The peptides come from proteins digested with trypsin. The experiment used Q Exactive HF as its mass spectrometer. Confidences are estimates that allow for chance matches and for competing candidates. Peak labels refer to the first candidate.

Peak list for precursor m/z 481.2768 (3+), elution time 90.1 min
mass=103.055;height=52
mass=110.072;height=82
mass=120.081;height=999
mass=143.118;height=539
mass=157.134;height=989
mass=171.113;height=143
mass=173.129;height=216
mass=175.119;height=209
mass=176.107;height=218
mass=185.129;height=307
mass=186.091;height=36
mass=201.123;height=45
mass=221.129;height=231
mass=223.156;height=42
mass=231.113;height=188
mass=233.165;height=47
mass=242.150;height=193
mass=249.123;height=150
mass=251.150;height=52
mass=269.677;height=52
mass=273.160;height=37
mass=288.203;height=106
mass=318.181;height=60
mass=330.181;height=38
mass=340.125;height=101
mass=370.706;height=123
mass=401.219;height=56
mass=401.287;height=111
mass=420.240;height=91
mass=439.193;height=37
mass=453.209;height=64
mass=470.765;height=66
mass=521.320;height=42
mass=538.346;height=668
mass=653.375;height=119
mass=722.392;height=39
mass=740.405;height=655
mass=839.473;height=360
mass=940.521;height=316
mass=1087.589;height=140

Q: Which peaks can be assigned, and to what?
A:
y1 175.119
y2 288.203
y3 401.287
y4 538.346
y4^2+ 269.677
y5 653.375
y6 740.405
y6^2+ 370.706
y7 839.473
y7^2+ 420.240
y8 940.521
y8^2+ 470.765
y9 1087.589
b2 185.129
b3 242.150
y4-NH3 521.320
y5-H2O^2+ 318.181
y6-H2O 722.392
a2 157.134
internal LG-CO 143.118
internal LG 171.113
internal TV-CO 173.129
internal TV 201.123
internal FT-CO 221.129
internal HI-CO 223.156
internal FT-H2O 231.113
internal FT 249.123
internal HI 251.150
internal SDH 340.125
internal VSDH 439.193
internal SDHI 453.209
imm H 110.072
imm F 120.081

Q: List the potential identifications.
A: ALGIFTVSDHILR (prob. 99%)

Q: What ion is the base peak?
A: The ion observed at m/z 120.081 is imm F. It represents the immonium ion of phenylalanine.